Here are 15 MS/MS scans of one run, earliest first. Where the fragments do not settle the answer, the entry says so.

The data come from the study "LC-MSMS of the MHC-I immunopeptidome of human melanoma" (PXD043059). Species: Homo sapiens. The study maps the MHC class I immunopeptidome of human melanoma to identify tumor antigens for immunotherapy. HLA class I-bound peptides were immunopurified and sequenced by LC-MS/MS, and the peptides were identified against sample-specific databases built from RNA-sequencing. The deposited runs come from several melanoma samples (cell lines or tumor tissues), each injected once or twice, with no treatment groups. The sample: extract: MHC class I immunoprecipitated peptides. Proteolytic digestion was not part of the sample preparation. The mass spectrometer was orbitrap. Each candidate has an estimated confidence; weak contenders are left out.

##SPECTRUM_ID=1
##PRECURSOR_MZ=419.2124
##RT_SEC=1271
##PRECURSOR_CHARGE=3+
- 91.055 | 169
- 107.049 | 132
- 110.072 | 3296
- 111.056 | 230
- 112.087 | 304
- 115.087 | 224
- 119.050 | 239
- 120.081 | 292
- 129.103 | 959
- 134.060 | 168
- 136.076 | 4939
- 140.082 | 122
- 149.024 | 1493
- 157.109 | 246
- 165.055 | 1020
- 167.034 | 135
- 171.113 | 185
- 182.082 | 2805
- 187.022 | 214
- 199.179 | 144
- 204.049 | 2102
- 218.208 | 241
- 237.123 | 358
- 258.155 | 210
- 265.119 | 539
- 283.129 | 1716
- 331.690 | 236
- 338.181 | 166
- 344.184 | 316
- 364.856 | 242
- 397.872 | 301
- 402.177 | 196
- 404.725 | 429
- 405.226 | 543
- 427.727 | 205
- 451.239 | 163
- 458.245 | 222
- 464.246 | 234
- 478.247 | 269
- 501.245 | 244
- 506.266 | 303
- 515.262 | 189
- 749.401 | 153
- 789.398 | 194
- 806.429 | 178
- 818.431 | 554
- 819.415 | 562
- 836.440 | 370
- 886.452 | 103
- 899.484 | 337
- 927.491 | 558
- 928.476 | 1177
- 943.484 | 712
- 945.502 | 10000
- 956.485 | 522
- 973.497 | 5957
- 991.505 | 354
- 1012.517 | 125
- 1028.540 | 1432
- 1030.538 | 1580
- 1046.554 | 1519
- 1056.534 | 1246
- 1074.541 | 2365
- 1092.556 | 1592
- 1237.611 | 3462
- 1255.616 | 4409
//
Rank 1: RTFTRSSHTY (confidence 99%)
Bond coverage: 8 of 9
Peaks accounted for:
945.502	a8+
973.497	b8+
136.076	imm. Y
1255.616	precursor+
110.072	imm. H
182.082	y1+
1074.541	b9+
283.129	y2+
1046.554	a9+
1056.534	b9-H2O+
819.415	b7-NH3+
818.431	b7-H2O+
405.226	b3+
265.119	y2-H2O+
956.485	b8-NH3+
836.440	b7+
112.087	imm. R-NH3
506.266	b4+
120.081	imm. F
478.247	b8-H2O++
331.690	b5++
258.155	b2+
402.177	y3-H2O+
749.401	b6+

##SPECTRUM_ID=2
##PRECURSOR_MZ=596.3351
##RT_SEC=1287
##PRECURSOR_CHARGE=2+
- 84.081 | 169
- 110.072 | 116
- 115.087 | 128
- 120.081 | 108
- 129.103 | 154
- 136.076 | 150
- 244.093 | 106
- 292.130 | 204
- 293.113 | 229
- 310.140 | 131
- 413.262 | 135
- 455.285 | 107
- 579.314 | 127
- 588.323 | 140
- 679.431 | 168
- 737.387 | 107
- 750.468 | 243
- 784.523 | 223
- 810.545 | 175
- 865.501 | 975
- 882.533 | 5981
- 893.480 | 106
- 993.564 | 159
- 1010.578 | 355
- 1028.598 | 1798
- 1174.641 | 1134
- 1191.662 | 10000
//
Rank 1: AARRKLADQY (confidence 90%)
Bond coverage: 4 of 9
Peaks accounted for:
1191.662	precursor+
882.533	b8+
865.501	b8-NH3+
1010.578	b9+
750.468	b7-NH3+
293.113	y2-NH3+
292.130	y2-H2O+
84.081	imm. K-NH3
679.431	b6-NH3+
993.564	b9-NH3+
136.076	imm. Y
310.140	y2+
115.087	a2+
455.285	b4+
737.387	y6+
893.480	y7+

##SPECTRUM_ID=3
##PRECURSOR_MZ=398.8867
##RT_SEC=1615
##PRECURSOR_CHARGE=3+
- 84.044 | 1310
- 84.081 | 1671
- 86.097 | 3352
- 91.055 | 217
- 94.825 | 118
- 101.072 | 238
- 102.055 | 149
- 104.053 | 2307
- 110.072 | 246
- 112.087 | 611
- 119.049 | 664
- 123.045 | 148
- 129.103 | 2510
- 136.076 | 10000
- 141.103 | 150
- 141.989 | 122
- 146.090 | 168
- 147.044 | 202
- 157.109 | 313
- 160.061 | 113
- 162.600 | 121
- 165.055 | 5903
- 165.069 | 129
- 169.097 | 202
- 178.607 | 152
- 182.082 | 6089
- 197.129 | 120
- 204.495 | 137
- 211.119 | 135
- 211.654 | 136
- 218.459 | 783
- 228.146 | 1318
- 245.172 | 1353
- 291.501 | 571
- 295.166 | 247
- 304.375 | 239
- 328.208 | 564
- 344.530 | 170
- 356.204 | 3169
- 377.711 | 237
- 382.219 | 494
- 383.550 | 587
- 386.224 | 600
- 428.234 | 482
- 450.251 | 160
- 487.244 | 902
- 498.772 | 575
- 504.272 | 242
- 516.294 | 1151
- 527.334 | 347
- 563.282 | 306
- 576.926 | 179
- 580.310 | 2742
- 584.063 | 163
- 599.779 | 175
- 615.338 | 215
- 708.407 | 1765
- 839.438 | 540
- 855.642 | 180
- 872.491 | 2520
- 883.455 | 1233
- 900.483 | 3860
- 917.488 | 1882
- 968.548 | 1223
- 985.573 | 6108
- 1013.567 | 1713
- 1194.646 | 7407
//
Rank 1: RAQMKRELY (confidence 99%)
Bond coverage: 7 of 8
Peaks accounted for:
136.076	imm. Y
1194.646	precursor+
985.573	a8+
182.082	y1+
900.483	b7+
86.097	imm. L/I
356.204	b3+
580.310	y4+
872.491	a7+
104.053	imm. M
708.407	y5+
1013.567	b8+
84.081	imm. K-NH3
228.146	b2+
84.044	imm. E-H2O
883.455	b7-NH3+
487.244	b4+
112.087	imm. R-NH3
386.224	b6++
498.772	b8-NH3++
328.208	a3+
839.438	y6+
527.334	int KREL
563.282	y4-NH3+
295.166	y2+
101.072	imm. Q
377.711	b6-NH3++
615.338	b5+
178.607	b3++
102.055	imm. E
211.119	b2-NH3+

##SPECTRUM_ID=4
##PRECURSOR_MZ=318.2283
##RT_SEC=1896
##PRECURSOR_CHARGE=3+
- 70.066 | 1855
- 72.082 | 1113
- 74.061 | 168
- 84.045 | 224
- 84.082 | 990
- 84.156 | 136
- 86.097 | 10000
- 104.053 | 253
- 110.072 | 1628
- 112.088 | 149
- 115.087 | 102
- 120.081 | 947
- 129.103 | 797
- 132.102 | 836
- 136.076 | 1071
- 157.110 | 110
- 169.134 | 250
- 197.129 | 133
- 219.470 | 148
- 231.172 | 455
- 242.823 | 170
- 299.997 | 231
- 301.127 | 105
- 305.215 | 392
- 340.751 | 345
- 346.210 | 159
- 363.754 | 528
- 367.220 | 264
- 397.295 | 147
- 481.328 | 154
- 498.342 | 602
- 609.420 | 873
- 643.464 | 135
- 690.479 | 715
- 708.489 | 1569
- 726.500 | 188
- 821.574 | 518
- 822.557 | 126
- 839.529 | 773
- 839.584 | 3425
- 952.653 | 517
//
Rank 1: LPVRKKVL (confidence 75%)
Peaks accounted for:
86.097	imm. L/I
839.584	y7+
70.066	imm. P
708.489	int PVRKKV
72.082	imm. V
84.082	imm. K-NH3
609.420	int PVRKK
132.102	y1+
821.574	b7+
231.172	y2+
169.134	int PV-CO
481.328	int PVRK
112.088	imm. R-NH3
643.464	y5+
197.129	int PV
822.557	y7-NH3+

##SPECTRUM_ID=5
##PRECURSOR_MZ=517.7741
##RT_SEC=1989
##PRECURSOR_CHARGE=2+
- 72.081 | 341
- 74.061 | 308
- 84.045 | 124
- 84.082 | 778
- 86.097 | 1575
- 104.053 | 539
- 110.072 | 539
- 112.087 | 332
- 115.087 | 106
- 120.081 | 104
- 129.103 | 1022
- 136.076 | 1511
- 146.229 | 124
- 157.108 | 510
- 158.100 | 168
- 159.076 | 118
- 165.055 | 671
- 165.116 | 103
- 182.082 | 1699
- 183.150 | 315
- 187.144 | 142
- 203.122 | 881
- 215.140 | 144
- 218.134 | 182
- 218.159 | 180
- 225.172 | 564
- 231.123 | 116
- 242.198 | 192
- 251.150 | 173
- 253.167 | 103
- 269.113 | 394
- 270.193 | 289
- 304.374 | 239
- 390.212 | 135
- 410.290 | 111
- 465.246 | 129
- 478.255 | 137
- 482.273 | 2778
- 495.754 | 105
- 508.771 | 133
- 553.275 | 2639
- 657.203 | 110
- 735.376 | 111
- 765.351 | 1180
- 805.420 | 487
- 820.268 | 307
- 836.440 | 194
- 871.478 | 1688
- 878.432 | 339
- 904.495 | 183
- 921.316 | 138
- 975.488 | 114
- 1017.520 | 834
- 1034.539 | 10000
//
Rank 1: RLPDGRGTY (confidence 99%)
Bond coverage: 4 of 8
Peaks accounted for:
1034.539	precursor+
482.273	b4+
553.275	y5+
182.082	y1+
86.097	imm. L/I
136.076	imm. Y
765.351	y7+
878.432	y8+
112.087	imm. R-NH3
74.061	imm. T
270.193	b2+
836.440	b8-NH3+
242.198	a2+
508.771	precursor-H2O++
465.246	b4-NH3+
253.167	b2-NH3+

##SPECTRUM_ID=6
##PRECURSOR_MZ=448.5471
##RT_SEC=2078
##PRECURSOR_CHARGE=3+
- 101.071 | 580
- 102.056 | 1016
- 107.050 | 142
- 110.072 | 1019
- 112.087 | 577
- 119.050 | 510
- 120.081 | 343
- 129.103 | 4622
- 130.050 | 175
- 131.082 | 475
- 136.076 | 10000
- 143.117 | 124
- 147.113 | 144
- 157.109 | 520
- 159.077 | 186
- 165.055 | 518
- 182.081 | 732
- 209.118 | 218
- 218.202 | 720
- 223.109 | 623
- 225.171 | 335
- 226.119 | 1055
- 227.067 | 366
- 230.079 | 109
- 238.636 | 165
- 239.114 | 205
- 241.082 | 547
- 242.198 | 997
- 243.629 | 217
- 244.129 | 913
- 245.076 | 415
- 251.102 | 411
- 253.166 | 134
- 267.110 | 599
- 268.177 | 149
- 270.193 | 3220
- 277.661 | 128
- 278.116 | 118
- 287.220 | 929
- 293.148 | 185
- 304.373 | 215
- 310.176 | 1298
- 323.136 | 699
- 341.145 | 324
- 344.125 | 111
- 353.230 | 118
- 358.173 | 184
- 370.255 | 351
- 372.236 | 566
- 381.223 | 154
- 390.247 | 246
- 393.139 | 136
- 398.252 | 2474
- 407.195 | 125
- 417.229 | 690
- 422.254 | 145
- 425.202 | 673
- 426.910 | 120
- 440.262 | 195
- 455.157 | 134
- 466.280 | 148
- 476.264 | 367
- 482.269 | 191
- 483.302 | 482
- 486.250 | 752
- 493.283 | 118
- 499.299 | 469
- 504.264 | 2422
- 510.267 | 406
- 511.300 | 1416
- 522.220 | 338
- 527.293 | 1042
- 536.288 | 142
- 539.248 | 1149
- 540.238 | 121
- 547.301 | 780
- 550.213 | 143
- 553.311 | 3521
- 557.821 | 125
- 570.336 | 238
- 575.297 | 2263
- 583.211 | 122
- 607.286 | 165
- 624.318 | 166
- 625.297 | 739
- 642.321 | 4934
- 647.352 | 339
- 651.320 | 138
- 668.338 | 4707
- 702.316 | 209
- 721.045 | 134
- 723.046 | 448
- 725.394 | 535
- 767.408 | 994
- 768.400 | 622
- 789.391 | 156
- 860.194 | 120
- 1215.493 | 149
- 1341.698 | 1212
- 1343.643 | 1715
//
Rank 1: RIQEDYNDKY (confidence 99%)
Bond coverage: 8 of 9
Peaks accounted for:
136.076	imm. Y
642.321	b5+
270.193	b2+
398.252	b3+
310.176	y2+
539.248	y4+
527.293	b4+
102.056	imm. E
242.198	a2+
625.297	b5-NH3+
182.081	y1+
425.202	y3+
101.071	imm. Q
112.087	imm. R-NH3
499.299	a4+
510.267	b4-NH3+
370.255	a3+
522.220	y4-NH3+
702.316	y5+
293.148	y2-NH3+
358.173	int NDK
624.318	b5-H2O+
381.223	b3-NH3+
393.139	int DYN
253.166	b2-NH3+
407.195	y3-H2O+

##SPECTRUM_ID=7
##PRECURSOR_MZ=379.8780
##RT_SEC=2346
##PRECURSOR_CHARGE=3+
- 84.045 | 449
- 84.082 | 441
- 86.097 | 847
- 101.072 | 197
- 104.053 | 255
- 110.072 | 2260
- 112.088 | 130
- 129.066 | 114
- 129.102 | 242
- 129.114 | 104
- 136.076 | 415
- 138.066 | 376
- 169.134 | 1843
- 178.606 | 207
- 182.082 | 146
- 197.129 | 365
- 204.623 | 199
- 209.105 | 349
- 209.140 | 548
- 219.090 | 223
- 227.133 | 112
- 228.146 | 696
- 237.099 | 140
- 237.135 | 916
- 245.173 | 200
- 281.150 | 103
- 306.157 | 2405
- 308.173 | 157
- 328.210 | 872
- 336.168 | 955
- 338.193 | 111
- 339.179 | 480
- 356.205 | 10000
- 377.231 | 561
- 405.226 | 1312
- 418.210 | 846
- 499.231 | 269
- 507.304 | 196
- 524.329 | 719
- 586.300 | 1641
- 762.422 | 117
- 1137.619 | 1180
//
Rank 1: RAQPVPAHVY (confidence 99%)
Bond coverage: 7 of 9
Peaks accounted for:
356.205	b3+
306.157	int PAH
110.072	imm. H
169.134	int PV-CO
586.300	y5+
405.226	int VPAH
1137.619	precursor+
237.135	int HV
328.210	a3+
418.210	y3+
228.146	b2+
209.140	int HV-CO
339.179	b3-NH3+
84.045	imm. Q-NH3
136.076	imm. Y
197.129	int PV
209.105	int AH
178.606	b3++
101.072	imm. Q
308.173	int AHV
182.082	y1+
112.088	imm. R-NH3
227.133	b4++
338.193	b3-H2O+
129.114	a1+
281.150	y2+

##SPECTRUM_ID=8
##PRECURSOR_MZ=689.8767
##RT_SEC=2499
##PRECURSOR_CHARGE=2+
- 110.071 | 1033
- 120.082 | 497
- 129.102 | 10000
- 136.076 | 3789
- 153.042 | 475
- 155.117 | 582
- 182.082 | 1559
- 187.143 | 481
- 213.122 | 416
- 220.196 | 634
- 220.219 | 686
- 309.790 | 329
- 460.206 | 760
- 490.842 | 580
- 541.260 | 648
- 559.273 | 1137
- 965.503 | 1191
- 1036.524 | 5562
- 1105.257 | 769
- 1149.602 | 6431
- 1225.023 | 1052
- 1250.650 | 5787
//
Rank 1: KTIAQRIQNGSY (confidence 90%)
Bond coverage: 4 of 11
Peaks accounted for:
1149.602	y10+
1250.650	y11+
1036.524	y9+
136.076	imm. Y
182.082	y1+
213.122	b2-NH3+

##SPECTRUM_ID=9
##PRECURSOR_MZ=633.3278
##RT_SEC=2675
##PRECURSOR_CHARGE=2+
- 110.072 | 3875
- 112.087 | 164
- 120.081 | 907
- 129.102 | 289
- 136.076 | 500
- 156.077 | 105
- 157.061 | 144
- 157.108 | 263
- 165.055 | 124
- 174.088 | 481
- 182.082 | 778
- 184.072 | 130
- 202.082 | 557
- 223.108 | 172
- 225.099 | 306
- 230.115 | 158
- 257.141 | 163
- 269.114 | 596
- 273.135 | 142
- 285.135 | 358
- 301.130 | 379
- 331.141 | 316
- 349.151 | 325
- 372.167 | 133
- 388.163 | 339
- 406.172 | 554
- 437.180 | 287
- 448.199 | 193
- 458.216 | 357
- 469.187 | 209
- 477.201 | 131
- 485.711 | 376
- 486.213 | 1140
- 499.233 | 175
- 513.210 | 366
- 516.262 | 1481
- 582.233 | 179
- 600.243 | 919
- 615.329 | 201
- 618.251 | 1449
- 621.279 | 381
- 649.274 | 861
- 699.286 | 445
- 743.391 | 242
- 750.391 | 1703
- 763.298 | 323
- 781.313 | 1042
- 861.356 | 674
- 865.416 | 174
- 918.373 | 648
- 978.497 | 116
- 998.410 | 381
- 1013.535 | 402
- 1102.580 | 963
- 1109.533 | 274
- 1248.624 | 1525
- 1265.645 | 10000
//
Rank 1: RMIDVQNRAY (confidence 99%)
Bond coverage: 8 of 9
Peaks accounted for:
1265.645	precursor+
750.391	y6+
516.262	b4+
182.082	y1+
136.076	imm. Y
1013.535	b8+
1109.533	y9+
743.391	b6+
615.329	b5+
499.233	b4-NH3+
865.416	y7+
112.087	imm. R-NH3
978.497	y8+
Probably mixed in: NSFHYPDHSY/2 at m/z 633.76, with b2+ 202.082, y2+ 269.114, b3+ 349.151, y3+ 406.172, b4+ 486.213, y5+ 618.251, b5+ 649.274, y6+ 781.313, b7+ 861.356, y7+ 918.373, b8+ 998.410

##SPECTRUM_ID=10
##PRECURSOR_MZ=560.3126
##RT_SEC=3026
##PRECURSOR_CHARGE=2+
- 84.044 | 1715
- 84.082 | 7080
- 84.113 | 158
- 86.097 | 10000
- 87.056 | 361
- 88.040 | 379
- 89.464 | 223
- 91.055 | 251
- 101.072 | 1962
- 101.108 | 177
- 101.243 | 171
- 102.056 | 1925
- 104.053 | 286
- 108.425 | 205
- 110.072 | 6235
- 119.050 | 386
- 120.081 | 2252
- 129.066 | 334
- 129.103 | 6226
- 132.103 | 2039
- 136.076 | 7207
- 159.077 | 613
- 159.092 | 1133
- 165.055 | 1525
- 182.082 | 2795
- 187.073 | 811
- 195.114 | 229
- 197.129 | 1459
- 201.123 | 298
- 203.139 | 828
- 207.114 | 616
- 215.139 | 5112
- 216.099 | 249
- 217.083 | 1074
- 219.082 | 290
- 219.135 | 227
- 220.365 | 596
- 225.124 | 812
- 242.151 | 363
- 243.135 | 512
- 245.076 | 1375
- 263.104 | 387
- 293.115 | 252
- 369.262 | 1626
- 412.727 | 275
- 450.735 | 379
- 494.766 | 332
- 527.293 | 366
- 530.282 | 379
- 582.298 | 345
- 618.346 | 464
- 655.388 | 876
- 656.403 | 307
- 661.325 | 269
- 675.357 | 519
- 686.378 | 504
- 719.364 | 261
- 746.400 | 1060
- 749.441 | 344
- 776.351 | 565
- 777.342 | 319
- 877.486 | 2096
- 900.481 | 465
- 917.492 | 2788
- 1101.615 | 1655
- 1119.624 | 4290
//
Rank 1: EIQRKFDAL (confidence 85%)
Bond coverage: 6 of 8
Peaks accounted for:
86.097	imm. L/I
84.082	imm. K-NH3
215.139	a2+
1119.624	precursor+
917.492	b7+
120.081	imm. F
877.486	y7+
132.103	y1+
101.072	imm. Q
102.056	a1+
84.044	imm. E-H2O
655.388	b5+
203.139	y2+
225.124	b2-H2O+
243.135	b2+
88.040	imm. D
450.735	b7-NH3++
527.293	b4+
749.441	y6+
494.766	b8++
101.108	imm. K

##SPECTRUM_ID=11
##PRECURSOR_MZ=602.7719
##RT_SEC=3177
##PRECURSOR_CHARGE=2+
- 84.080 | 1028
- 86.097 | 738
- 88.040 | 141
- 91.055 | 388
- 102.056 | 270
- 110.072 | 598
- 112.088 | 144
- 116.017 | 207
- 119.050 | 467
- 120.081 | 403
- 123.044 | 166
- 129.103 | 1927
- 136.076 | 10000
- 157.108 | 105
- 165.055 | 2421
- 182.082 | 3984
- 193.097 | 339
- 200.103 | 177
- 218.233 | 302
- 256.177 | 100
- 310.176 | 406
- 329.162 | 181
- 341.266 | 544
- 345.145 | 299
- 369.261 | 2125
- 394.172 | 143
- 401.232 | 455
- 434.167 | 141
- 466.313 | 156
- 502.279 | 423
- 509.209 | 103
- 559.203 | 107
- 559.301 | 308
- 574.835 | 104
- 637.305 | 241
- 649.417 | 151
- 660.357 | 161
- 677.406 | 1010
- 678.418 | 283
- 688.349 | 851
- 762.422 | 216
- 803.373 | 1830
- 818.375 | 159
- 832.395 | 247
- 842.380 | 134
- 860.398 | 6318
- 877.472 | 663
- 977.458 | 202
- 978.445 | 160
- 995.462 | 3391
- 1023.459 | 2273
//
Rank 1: RLMTGEDGYY (confidence 99%)
Bond coverage: 7 of 9
Peaks accounted for:
136.076	imm. Y
860.398	b8+
182.082	y1+
995.462	a9+
1023.459	b9+
803.373	b7+
688.349	b6+
86.097	imm. L/I
401.232	b3+
502.279	b4+
559.301	b5+
345.145	y2+
102.056	imm. E
832.395	a8+
112.088	imm. R-NH3
88.040	imm. D
842.380	b8-H2O+

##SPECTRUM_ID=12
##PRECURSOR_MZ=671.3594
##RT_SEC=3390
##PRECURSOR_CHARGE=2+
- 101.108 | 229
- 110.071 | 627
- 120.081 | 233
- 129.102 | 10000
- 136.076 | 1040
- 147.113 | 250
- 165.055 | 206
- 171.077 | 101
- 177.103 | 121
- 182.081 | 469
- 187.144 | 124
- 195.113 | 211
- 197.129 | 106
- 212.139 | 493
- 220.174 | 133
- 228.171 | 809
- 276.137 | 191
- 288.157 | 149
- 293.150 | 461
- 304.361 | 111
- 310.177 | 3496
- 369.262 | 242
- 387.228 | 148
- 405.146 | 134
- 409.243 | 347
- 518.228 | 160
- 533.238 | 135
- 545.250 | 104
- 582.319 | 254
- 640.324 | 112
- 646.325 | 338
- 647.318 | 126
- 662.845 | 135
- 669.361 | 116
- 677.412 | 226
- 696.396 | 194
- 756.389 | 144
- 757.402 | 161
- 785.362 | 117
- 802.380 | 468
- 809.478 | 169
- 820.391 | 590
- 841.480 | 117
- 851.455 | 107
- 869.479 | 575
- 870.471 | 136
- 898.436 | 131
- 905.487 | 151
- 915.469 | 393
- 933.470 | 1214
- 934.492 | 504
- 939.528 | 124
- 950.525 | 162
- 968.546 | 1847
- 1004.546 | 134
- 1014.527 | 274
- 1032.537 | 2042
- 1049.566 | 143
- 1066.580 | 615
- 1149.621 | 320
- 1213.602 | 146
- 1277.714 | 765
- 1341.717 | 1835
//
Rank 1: KM(+15.99)QEISSLVKY (confidence 99%)
Bond coverage: 8 of 10
Peaks accounted for:
310.177	y2+
1032.537	b9+
968.546	b9-CH4SO+
1341.717	precursor+
933.470	b8+
136.076	imm. Y
1066.580	y9+
820.391	b7+
869.479	b8-CH4SO+
212.139	b2-CH4SO+
182.081	y1+
802.380	b7-H2O+
293.150	y2-NH3+
915.469	b8-H2O+
409.243	y3+
646.325	b5+
1149.621	y10-CH4SO+
1014.527	b9-H2O+
101.108	a1+
696.396	y6+
276.137	b2+
809.478	y7+
518.228	int M(+15.99)QEI
288.157	int ISS
1213.602	y10+
756.389	b7-CH4SO+
1049.566	y9-NH3+
533.238	b4+
662.845	precursor-NH3++
1004.546	a9+
405.146	int M(+15.99)QE
669.361	b6-CH4SO+

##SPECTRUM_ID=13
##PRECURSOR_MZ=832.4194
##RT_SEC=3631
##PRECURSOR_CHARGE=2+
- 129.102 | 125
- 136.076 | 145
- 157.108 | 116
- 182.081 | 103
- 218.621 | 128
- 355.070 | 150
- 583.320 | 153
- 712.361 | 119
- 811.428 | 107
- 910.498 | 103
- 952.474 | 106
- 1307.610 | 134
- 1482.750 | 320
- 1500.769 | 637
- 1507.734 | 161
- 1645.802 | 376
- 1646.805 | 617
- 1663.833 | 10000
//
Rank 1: RSLPEEVVRETGEY (confidence 90%)
Bond coverage: 7 of 13
Peaks accounted for:
1663.833	precursor+
1482.750	b13+
1507.734	y13+
583.320	b5+
136.076	imm. Y
1307.610	y11+
712.361	b6+
811.428	b7+
952.474	y8+
910.498	b8+
182.081	y1+

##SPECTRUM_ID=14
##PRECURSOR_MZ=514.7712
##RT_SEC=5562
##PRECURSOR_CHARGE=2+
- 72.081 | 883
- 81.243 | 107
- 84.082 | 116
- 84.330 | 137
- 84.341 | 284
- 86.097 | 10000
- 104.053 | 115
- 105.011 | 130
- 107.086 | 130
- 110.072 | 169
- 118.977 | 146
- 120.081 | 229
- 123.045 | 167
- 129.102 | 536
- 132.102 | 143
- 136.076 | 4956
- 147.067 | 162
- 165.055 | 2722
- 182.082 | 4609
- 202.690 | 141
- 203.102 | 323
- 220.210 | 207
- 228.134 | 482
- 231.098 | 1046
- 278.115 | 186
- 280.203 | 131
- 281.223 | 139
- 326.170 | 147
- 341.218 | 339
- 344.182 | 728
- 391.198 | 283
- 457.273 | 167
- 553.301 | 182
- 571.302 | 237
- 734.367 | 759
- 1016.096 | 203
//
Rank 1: TEILNYIY (confidence 95%)
Bond coverage: 6 of 7
Peaks accounted for:
86.097	imm. L/I
136.076	imm. Y
182.082	y1+
231.098	b2+
734.367	b6+
344.182	b3+
228.134	int LN
341.218	int ILN
203.102	a2+
391.198	int LNY
571.302	b5+
278.115	int NY
553.301	b5-H2O+
457.273	b4+
326.170	b3-H2O+

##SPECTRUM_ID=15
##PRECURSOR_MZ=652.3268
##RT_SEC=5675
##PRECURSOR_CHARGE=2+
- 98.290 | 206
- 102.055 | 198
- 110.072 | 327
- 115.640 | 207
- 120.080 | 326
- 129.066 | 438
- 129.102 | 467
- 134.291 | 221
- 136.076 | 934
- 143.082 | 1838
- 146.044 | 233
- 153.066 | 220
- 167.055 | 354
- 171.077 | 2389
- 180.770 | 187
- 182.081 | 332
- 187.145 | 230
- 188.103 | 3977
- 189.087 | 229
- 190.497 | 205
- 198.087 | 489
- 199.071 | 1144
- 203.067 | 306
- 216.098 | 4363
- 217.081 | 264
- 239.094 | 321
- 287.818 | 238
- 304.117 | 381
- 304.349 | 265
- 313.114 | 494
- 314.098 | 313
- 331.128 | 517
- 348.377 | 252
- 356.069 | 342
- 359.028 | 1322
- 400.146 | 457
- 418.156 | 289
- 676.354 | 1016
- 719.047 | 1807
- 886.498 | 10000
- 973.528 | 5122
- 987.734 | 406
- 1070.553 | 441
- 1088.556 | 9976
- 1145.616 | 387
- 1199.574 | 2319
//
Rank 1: not identified